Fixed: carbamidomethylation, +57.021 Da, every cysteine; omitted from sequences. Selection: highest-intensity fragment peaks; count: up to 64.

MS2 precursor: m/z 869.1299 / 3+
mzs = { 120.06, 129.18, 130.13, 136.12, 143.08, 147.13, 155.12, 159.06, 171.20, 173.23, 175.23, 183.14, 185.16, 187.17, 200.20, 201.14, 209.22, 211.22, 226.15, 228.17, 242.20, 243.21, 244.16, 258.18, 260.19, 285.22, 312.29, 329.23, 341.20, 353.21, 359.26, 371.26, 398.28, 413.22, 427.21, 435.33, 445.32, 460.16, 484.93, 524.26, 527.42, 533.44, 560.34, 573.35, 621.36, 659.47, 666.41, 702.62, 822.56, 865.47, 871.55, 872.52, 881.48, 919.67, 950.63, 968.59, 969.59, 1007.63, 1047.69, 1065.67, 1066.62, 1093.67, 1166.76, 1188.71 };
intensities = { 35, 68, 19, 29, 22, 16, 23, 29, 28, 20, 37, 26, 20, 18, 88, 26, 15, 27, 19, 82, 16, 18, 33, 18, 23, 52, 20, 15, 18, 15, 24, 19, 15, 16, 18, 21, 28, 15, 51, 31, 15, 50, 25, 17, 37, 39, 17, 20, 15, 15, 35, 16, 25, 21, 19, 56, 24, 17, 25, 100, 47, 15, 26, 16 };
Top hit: NLGIELTDDQLNITPPPDVN[Deamidated]GLKK, very high, 98%
Modified residues: deamidation on N20
Theoretical neutral mass: 2604.3647 Da
Share of listed intensity explained: 47%
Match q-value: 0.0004
Source protein: Catalase HPII (katE, P21179)
Residues: 561-584
Observed mass: 2604.368 Da
Peak annotations: y1 at 147.13 | y4 at 445.32 | y5 at 560.34 | y6 at 659.47 | y8 at 871.55 | y9 at 968.59 | y9(2+) at 484.93 | y10 at 1065.67 | y10(2+) at 533.44 | y11 at 1166.76 | b2 at 228.17 | b3 at 285.22 | b4 at 398.28 | b5 at 527.42 | y1-H2O at 129.18 | a2 at 200.20 | y3-NH3 or b7(2+) at 371.26 | y8 iso1 at 872.52 | y9 iso1 at 969.59 | y10 iso1 at 1066.62

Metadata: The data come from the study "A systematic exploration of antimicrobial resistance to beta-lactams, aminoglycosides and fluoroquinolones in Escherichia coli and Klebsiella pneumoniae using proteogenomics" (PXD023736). Species sampled: Escherichia coli. Sample details: material: cell pellet; medium: Mueller-Hinton II broth; time: overnight culture. Digestion enzyme: trypsin. Peptides were fragmented with HCD and the spectra were recorded on Orbitrap Fusion Lumos. Expect fragment mass errors of up to 0.5 m/z.